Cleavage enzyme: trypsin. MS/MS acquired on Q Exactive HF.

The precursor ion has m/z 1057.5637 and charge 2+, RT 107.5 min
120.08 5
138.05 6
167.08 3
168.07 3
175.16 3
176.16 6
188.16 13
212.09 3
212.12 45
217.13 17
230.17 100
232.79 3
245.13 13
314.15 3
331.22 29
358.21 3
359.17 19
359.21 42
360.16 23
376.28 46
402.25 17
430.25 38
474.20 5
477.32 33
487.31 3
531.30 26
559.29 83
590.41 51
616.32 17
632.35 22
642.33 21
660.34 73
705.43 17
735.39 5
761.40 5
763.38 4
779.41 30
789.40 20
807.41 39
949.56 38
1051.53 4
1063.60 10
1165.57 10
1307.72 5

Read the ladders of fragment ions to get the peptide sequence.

Taking the precursor at m/z 1057.5637 with its charge of 2+, we get a neutral mass of 2113.113 Da.

y series, C-terminal residue first, counted from water plus a proton (19.018):
y1 376.28: +357.26 = K(+229.16)
y2 477.32: +101.04 = T
y3 590.41: +113.09 = L/I
y4 705.43: +115.02 = D
y6 949.56: +244.13 = perhaps F + P, or L/I + M (order unknown)
y7 1063.60: +114.04 = N
y9 1307.72: +244.12 = perhaps F + P, or L/I + M (order unknown)
Subtract the last y ion from the whole peptide (MH+): 806.40 = a gap (residues unknown)

b fragments, read from the N-terminus, starting with one proton (1.007):
b1 359.21: +358.20 = E with the terminal +229.16
b2 430.25: +71.04 = A
b3 559.29: +129.04 = E
b4 660.34: +101.05 = T
b5 807.41: +147.07 = F
b7 1051.53: +244.12 = perhaps F + P, or L/I + M (order unknown)
b8 1165.57: +114.04 = N

Combined: [TMT6plex]-EAETF<gap 244.12>N<gap 244.13>DLTK[TMT6plex]. These steps give only the mass of each gap. Any L could be I.

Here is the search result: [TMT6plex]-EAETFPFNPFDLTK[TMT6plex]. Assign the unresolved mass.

PF accounts for the 244.12 gap (calc. 244.121).
PF accounts for the 244.13 gap (calc. 244.121).
Total: 2113.114 Da calculated, 2113.113 Da from the precursor.

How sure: 99%
Assignments:
376.28  y1 +K[TMT6plex]
477.32  y2 +T
590.41  y3 +L
705.43  y4 +D
949.56  y6 +PF
1063.60  y7 +N
1307.72  y9 +PF
359.21  b1 +[TMT6plex]-E
430.25  b2 +A
559.29  b3 +E
660.34  b4 +T
807.41  b5 +F
1051.53  b7 +PF
1165.57  b8 +N
642.33  b4-H2O
789.40  b5-H2O
331.22  a1
402.25  a2
531.30  a3
632.35  a4
779.41  a5
217.13  internal FP-CO
245.13  internal FP
359.17  internal PFN
360.16  internal PFD
474.20  internal NPFD
120.08  immonium F
230.17  whole tag